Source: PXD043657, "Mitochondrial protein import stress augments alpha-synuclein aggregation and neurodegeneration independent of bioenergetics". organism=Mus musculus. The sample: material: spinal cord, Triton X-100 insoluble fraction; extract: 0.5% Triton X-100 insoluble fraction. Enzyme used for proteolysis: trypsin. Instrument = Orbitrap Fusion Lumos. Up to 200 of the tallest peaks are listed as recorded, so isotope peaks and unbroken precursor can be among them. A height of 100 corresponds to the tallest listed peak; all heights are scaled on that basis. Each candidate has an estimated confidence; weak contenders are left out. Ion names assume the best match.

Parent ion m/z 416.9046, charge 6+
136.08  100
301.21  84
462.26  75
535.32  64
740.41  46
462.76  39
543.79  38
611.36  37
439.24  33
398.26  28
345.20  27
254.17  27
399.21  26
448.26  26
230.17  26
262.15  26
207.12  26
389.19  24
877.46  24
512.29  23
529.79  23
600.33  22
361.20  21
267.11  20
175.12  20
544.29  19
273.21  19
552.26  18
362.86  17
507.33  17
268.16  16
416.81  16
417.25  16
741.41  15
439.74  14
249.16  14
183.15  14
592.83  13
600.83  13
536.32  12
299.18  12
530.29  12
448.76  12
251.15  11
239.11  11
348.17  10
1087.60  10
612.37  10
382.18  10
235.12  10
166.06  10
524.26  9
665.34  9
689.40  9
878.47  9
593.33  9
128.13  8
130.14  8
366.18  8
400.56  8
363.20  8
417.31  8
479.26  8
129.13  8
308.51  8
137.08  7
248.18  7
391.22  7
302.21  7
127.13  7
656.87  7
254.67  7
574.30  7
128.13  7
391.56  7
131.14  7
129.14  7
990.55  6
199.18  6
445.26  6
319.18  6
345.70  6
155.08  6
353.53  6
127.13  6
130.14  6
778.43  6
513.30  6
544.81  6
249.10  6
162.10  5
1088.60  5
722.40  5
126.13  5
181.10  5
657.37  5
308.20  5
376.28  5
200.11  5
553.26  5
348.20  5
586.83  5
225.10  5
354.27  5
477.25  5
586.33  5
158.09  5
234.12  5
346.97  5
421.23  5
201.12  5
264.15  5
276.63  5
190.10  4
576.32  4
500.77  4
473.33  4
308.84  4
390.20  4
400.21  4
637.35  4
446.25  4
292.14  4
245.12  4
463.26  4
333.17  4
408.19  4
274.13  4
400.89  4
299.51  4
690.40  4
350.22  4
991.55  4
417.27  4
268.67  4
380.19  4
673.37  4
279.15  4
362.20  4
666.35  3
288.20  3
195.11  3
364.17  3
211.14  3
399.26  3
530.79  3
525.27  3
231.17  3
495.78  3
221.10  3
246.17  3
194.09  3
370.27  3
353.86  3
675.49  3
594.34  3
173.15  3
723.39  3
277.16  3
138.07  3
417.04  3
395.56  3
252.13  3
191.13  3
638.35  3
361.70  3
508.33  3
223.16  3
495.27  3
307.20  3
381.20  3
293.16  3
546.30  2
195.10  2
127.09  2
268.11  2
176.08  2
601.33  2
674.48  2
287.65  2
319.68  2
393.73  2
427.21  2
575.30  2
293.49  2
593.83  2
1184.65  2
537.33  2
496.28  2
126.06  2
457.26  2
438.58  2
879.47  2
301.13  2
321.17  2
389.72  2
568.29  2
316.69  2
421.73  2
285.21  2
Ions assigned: 136.08 imm. Y | 301.21 b1 | 462.26 b7++ | 535.32 b3 | 740.41 y6 | 462.76 b7++ isotope | 543.79 b8++ | 611.36 y5 | 439.24 y7++ | 398.26 b2 | 345.20 b5++ | 399.21 y3 | 230.17 cleaved tag | 262.15 y2 | 207.12 int(PH-CO) | 389.19 int(PHPG) | 877.46 y7 | 512.29 y4 | 600.33 b9++ | 267.11 int(HE) | 175.12 y1 | 544.29 b8++ isotope | 273.21 a1 | 552.26 int(PGPHY) | 362.86 b8+++ | 507.33 a3 | 268.16 b3++ | 741.41 y6 isotope | 439.74 y7++ isotope | 249.16 int(YL-CO) | 183.15 int(LP-CO) | 592.83 y10++ | 600.83 b9++ isotope | 536.32 b3 isotope | 251.15 int(IH) | 239.11 int(HE-CO) | 348.17 int(HEV-H2O) | 1087.60 y9 | 612.37 y5 isotope | 382.18 y3-NH3 | 235.12 int(PH) | 665.34 int(PGPHYL) | 689.40 b5 | 878.47 y7 isotope | 593.33 y10++ isotope | 128.13 reporter ion | 130.14 reporter ion | 366.18 int(HEV) | 400.56 b9+++ | 363.20 b8+++ isotope | 479.26 int(IHEV) | 129.13 reporter ion | 308.51 b7+++ | 137.08 imm. Y isotope | 302.21 b1 isotope | 127.13 reporter ion | 656.87 b10++ | 574.30 int(PPIHE) | 128.13 reporter ion | 131.14 reporter ion | 129.14 reporter ion | 990.55 y8 | 445.26 int(PPIH) | 345.70 b5++ isotope | 155.08 int(PG) | 127.13 reporter ion | 130.14 reporter ion | 513.30 y4 isotope | 249.10 int(HE-H2O) | 1088.60 y9 isotope | 722.40 y6-H2O | 126.13 reporter ion | 657.37 b10++ isotope | 308.20 int(LPP) | 200.11 y3++ | 553.26 int(PGPHY) isotope | 348.20 int(PIH) | 225.10 int(HS) | 477.25 int(PIHE) | 586.33 b14+++ | 158.09 y1-NH3 | 576.32 int(PIHEV) | 308.84 b7+++ isotope | 390.20 int(PHPG) isotope | 400.21 y3 isotope | 292.14 int(HPG) | 245.12 y2-NH3 | 463.26 b7++ 2nd isotope | 400.89 b9+++ isotope | 690.40 b5 isotope | 350.22 int(VIH) | 991.55 y8 isotope | 268.67 b3++ isotope | 380.19 int(IHE) | 673.37 int(PPIHEV) | 666.35 int(PGPHYL) isotope | 195.11 int(PP) | 211.14 int(LP) | 399.26 b2 isotope | 231.17 cleaved tag isotope | 495.78 y8++ | 370.27 a2 | 594.34 y10++ 3rd isotope | 723.39 y6-NH3 | 277.16 int(YL) | 395.56 y10+++ | 252.13 int(PGP) | 508.33 a3 isotope | 223.16 int(IH-CO) | 495.27 y4-NH3 | 381.20 y3-H2O | 293.16 y7+++ | 127.09 int(PG-CO) | 268.11 int(HE) isotope | 601.33 b9++ 2nd isotope | 393.73 b6++ | 575.30 int(PPIHE) isotope | 293.49 y7+++ isotope | 593.83 y10++ 2nd isotope | 1184.65 y10 | 537.33 b3 2nd isotope | 496.28 y8++ isotope | 879.47 y7 2nd isotope | 301.13 int(HY) | 316.69 b4++
Assignment: (+229.16)-APHPGPHYLLPPIHEVIHSR (99%)
Theoretical neutral mass: 2495.3753 Da; Mass error: +3.5 ppm; Intensity explained: 77%; Termini: one end was not made by the enzyme